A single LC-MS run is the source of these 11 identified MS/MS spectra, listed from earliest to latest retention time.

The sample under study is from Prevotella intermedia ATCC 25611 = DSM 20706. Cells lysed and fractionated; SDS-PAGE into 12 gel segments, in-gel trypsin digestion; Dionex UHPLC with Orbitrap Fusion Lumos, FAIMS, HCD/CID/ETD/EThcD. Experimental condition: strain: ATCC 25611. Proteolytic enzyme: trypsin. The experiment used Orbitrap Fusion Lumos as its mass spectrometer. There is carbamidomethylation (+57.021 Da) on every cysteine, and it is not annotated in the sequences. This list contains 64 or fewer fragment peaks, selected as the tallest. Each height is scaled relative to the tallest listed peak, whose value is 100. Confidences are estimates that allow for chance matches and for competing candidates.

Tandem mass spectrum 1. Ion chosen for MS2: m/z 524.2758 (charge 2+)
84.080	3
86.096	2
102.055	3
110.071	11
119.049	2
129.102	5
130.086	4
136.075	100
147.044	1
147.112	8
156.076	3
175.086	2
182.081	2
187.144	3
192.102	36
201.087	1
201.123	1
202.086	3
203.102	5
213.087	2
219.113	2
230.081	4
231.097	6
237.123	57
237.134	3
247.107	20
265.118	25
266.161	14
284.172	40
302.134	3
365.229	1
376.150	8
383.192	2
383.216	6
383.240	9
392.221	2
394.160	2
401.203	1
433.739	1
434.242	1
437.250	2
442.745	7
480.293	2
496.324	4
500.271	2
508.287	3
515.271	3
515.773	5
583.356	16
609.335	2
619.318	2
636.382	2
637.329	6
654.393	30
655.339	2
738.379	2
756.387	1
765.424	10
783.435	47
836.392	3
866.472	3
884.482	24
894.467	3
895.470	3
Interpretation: YTEASLVHK, probability 99%
Modifications: none
Molecular formula: C47H74N12O15
Residues the ladder does not order: none
Marked peaks:
136.075  Imm-Y
237.123  a2
783.435  y7
284.172  y2
654.393  y6
265.118  b2
884.482  y8
247.107  b2-H2O
583.356  y5
266.161  y2-H2O
110.071  Imm-H
765.424  y7-H2O
383.240  y3
376.150  b3-H2O
147.112  y1
442.745  y8 2+
383.216  y7-H2O 2+
231.097  int TE
203.102  int TE-CO
129.102  y1-H2O
496.324  y4
130.086  y1-NH3
102.055  Imm-E
237.134  int VH
515.271  parent-H2O 2+
866.472  y8-H2O
302.134  int TEA
84.080  Imm-K-NH3
394.160  b3
213.087  int TE-H2O
636.382  y6-H2O
86.096  Imm-L/I
392.221  y7 2+
437.250  int SLVH
201.123  int SL
365.229  y3-H2O
401.203  int EASL
434.242  y8-H2O 2+ isotope
433.739  y8-H2O 2+
201.087  int EA

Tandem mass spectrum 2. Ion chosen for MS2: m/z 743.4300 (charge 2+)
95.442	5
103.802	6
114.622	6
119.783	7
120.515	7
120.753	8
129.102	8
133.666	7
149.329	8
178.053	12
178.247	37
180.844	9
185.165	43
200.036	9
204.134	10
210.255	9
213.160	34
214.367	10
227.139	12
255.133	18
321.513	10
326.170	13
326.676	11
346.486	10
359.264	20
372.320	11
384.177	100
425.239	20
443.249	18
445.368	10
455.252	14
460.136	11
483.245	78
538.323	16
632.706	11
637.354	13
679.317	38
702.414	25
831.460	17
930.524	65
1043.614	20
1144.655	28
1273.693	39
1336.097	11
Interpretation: LVETIVEGIQEKK, probability 99%
Modifications: none
Molecular formula: C66H116N16O22
Residues the ladder does not order: L1-V2, G8-K13
Marked peaks:
930.524  y8
185.165  a2
1273.693  y11
213.160  b2
1144.655  y10
702.414  y6
1043.614  y9
425.239  b4-H2O
443.249  b4
831.460  y7
538.323  b5-H2O
637.354  y11 2+
129.102  y1-H2O

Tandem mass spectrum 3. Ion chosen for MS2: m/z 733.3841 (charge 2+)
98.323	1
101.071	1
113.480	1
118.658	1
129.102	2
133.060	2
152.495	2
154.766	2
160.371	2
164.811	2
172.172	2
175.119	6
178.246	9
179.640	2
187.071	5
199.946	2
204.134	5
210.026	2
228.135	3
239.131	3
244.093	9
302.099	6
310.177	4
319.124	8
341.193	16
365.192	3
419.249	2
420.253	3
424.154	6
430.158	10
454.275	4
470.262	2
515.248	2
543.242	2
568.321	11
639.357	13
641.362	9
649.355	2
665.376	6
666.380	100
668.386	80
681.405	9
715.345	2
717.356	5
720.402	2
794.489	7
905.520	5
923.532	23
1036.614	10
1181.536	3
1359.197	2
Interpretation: ADDQIEIINIHGK, probability 99%
Modifications: none
Molecular formula: C63H104N18O22
Residues the ladder does not order: A1-D2, G12-K13
Marked peaks:
923.532  y8
341.193  y3
568.321  y5
430.158  b4
1036.614  y9
681.405  y6
794.489  y7
302.099  b3
905.520  y8-H2O
204.134  y2
187.071  b2
454.275  y4
365.192  int NIH
515.248  a5
543.242  b5
470.262  int EIIN
129.102  y1-H2O
101.071  Imm-Q

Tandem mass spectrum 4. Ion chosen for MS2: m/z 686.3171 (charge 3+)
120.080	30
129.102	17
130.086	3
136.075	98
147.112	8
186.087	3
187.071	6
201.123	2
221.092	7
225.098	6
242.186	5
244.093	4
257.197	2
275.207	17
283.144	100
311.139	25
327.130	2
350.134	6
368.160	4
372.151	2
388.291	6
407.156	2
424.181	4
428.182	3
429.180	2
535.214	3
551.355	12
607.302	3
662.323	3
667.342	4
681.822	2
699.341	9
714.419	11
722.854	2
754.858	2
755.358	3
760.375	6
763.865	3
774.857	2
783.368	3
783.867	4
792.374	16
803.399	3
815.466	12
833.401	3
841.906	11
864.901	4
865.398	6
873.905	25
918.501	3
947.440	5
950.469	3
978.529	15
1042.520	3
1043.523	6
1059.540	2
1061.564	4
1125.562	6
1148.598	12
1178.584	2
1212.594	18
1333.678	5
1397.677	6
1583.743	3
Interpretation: YFYGEGQSM(ox)YTYYLKK, probability 99%
Modifications: oxidation on M9
Molecular formula: C98H133N19O28S
Residues the ladder does not order: G6-Q7
Marked peaks:
283.144  a2
136.075  Imm-Y
120.080  Imm-F
311.139  b2
873.905  y14 2+
1212.594  y9
129.102  y1-H2O
275.207  y2
792.374  y13 2+
978.529  y7
551.355  y4
1148.598  y9-CH4SO
815.466  y6
841.906  y14-CH4SO 2+
714.419  y5
699.341  y11 2+
147.112  y1
221.092  int YG
1125.562  y8
350.134  int YGE
388.291  y3
760.375  y13-CH4SO 2+
187.071  int GE
1397.677  y11
865.398  y14-NH3 2+
242.186  int LK
947.440  y15 2+
1333.678  y11-CH4SO
864.901  y14-H2O 2+
1061.564  y8-CH4SO
667.342  y11-CH4SO 2+
783.867  y13-NH3 2+
368.160  int FYG
244.093  int GEG
428.182  int YTY
662.323  y10-NH3 2+
783.368  y13-H2O 2+
763.865  y12 2+
755.358  y12-H2O 2+ isotope
186.087  int GQ
130.086  y1-NH3
1583.743  y13
754.858  y12-H2O 2+
257.197  y2-H2O
372.151  int GEGQ
407.156  int YGEG

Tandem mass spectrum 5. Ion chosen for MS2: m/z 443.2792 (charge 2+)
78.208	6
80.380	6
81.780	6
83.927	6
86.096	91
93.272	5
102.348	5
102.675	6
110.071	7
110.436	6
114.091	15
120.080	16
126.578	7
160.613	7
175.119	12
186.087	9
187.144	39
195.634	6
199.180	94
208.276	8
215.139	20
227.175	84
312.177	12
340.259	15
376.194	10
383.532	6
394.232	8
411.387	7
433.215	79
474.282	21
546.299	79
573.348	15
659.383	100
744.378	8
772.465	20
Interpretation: ILLLGSGGR, probability 99%
Modifications: none
Molecular formula: C39H72N12O11
Residues the ladder does not order: S6-G8
Marked peaks:
659.383  y7
199.180  a2
86.096  Imm-L/I
227.175  b2
546.299  y6
433.215  y5
772.465  y8
340.259  b3
175.119  y1
376.194  y4

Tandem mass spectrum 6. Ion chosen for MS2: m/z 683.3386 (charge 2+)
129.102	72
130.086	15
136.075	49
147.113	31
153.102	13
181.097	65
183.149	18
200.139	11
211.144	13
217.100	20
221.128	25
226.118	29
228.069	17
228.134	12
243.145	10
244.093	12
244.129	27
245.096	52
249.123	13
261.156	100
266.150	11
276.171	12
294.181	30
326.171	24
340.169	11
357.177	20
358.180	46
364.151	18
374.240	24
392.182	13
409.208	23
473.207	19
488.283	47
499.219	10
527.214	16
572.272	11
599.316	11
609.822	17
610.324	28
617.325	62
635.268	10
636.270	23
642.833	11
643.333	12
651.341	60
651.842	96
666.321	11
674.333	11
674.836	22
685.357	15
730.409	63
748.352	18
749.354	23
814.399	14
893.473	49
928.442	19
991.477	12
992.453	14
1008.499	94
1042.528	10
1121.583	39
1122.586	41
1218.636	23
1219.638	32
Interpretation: M(ox)PLDYLENINK, probability 99%
Modifications: oxidation on M1
Molecular formula: C60H96N14O20S
Residues the ladder does not order: none
Marked peaks:
261.156  y2
1008.499  y8
129.102  y1-H2O
181.097  b2-CH4SO
730.409  y6
617.325  y5
651.341  parent-CH4SO 2+
245.096  b2
136.075  Imm-Y
893.473  y7
488.283  y4
358.180  b3
1122.586  y9 isotope
1121.583  y9
1219.638  y10 isotope
147.113  y1
294.181  b3-CH4SO
244.129  y2-NH3
326.171  int PLD
374.240  y3
749.354  b6
1218.636  y10
409.208  b4-CH4SO
636.270  b5
217.100  a2
357.177  int LEN
473.207  b4
928.442  b8-CH4SO
183.149  int PL-CO
609.822  y10 2+
130.086  y1-NH3
685.357  b6-CH4SO
814.399  b7-CH4SO
392.182  int LDY
211.144  int PL
244.093  int EN
228.134  int NI
991.477  y8-NH3
572.272  b5-CH4SO
674.333  parent-H2O 2+
200.139  int NI-CO
340.169  b3-H2O
599.316  y5-H2O
243.145  y2-H2O

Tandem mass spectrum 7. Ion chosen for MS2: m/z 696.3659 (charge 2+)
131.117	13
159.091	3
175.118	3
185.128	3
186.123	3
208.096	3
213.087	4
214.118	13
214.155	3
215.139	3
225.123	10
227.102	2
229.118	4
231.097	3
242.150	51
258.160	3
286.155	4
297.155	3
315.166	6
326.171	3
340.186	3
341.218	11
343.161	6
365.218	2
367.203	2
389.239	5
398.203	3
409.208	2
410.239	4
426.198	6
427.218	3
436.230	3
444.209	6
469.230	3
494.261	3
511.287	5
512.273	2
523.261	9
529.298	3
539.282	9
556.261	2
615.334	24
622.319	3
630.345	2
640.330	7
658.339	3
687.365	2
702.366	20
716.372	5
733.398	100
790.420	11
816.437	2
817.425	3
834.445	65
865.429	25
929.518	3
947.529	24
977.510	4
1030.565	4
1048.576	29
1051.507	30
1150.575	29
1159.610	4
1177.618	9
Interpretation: LQVWYSPELEK, probability 90%
Modifications: none
Molecular formula: C66H98N14O19
Residues the ladder does not order: L1-Q2, P7-E8, L9-K11
Marked peaks:
242.150  b2
1051.507  y8
1150.575  y9
865.429  y7
615.334  y5
702.366  y6
341.218  b3
225.123  b2-NH3
389.239  y3
427.218  int SPEL
340.186  int PEL
469.230  int PELE
159.091  Imm-W
214.155  a2
Probably co-isolated: GGVETLTPISFNR [z=2] - y1 175.118, b3 214.118, b4 343.161, y3 436.230, b5 444.209, y4 523.261, b7 658.339, y6 733.398, y7 834.445, y8 947.529, y9 1048.576, y10 1177.618

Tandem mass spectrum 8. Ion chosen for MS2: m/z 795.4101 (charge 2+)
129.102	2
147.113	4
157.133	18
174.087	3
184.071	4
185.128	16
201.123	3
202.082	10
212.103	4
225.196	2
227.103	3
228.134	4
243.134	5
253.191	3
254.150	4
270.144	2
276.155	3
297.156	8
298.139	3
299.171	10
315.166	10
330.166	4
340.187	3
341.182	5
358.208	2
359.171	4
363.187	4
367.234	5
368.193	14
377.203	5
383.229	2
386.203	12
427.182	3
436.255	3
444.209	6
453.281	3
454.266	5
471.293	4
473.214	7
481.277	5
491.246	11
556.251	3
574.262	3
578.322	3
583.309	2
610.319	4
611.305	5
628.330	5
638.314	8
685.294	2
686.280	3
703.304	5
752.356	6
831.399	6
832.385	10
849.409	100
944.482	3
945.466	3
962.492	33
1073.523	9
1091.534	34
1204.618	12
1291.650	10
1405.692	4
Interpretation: ALNSLELPNFNTEK, probability 99%
Modifications: none
Molecular formula: C70H112N18O24
Residues the ladder does not order: A1-L2
Marked peaks:
849.409  y7
1091.534  y9
962.492  y8
157.133  a2
185.128  b2
368.193  b4-H2O
386.203  b4
1204.618  y10
491.246  y4
832.385  y7-NH3
1291.650  y11
202.082  int NS
299.171  b3
315.166  int LNS
1073.523  y9-H2O
297.156  int LNS-H2O
638.314  y5
473.214  int PNFN
444.209  int NSLE
831.399  y7-H2O
752.356  y6
628.330  b6
243.134  int LE
377.203  y3
703.304  int PNFNTE
611.305  b6-NH3
481.277  b5-H2O
228.134  int LN
212.103  int PN
359.171  int PNF
147.113  y1
610.319  b6-H2O
1405.692  y12
184.071  int NS-H2O
330.166  int SLE
574.262  int PNFNT
340.187  int ELP
174.087  int NS-CO
944.482  y8-H2O
945.466  y8-NH3
276.155  y2
201.123  int SL
358.208  a4
129.102  y1-H2O

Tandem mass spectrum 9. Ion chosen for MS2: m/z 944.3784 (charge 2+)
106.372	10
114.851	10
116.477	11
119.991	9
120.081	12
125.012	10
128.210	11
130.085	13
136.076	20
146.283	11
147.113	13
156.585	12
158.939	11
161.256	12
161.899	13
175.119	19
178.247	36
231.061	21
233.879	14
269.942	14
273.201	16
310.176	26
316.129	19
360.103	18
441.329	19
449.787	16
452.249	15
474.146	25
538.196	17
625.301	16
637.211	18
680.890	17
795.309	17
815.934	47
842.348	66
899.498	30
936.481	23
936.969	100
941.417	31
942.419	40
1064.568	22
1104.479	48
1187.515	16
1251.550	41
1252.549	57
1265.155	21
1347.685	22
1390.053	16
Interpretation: DDENYFYVGCWEYK, probability 99%
Modifications: only the fixed ones
Molecular formula: C87H110N18O28S
Residues the ladder does not order: G9-C10, W11-E12
Marked peaks:
842.348  y6
1252.549  y9 isotope
1104.479  y8
1251.550  y9
941.417  y7
310.176  y2
474.146  b4
231.061  b2
136.076  Imm-Y
360.103  b3
637.211  b5
625.301  y4
147.113  y1
130.085  y1-NH3
120.081  Imm-F

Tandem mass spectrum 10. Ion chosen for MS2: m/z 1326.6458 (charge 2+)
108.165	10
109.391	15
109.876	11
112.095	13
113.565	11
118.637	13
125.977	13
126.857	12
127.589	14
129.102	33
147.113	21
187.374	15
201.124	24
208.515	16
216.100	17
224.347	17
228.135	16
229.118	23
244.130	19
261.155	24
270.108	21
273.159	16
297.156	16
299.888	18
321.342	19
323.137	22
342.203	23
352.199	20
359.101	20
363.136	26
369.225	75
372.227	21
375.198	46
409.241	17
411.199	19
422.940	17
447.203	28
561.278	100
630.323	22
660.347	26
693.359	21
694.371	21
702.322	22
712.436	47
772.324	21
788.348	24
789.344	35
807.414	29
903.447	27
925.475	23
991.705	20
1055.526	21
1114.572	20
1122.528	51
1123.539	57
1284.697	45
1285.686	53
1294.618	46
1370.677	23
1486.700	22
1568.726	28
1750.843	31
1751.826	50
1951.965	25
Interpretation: GM(ox)NGVNLSLGTEVEISNNFVWNNK, probability 90%
Modifications: oxidation on M2
Molecular formula: C114H178N32O39S
Residues the ladder does not order: G1-L7, S8-L9, G10-I15, S16-N18
Marked peaks:
561.278  y4
1123.539  y9 isotope
1122.528  y9
375.198  y3
129.102  y1-H2O
1750.843  y15
807.414  y6
660.347  y5
261.155  y2
342.203  int VEI
702.322  b7
772.324  b8-NH3
147.113  y1
359.101  b4-NH3
411.199  b5-CH4SO
244.130  y2-NH3

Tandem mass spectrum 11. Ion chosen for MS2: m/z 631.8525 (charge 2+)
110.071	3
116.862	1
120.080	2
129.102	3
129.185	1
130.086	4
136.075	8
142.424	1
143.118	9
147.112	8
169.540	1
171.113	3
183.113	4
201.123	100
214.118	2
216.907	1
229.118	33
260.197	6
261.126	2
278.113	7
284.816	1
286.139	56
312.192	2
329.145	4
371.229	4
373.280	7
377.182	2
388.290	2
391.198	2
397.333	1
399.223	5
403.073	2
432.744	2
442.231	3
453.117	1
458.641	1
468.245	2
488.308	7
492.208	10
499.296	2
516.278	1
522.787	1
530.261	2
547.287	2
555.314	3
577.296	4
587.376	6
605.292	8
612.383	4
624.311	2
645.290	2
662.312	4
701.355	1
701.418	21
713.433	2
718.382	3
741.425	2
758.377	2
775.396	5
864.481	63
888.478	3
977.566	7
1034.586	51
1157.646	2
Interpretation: DLGLYNVDILK, probability 99%
Modifications: none
Molecular formula: C58H95N13O18
Residues the ladder does not order: D1-L2
Marked peaks:
201.123  a2
864.481  y7
286.139  b3
1034.586  y9
229.118  b2
701.418  y6
492.208  int YNVD
143.118  int LG-CO
136.075  Imm-Y
147.112  y1
488.308  y4
977.566  y8
278.113  int YN
373.280  y3
260.197  y2
587.376  y5
399.223  b4
775.396  b7
371.229  a4
329.145  int NVD
130.086  y1-NH3
442.231  int NVDI
171.113  int LG
129.102  y1-H2O
214.118  int NV
377.182  int YNV
758.377  b7-NH3
391.198  int LYN
432.744  y7 2+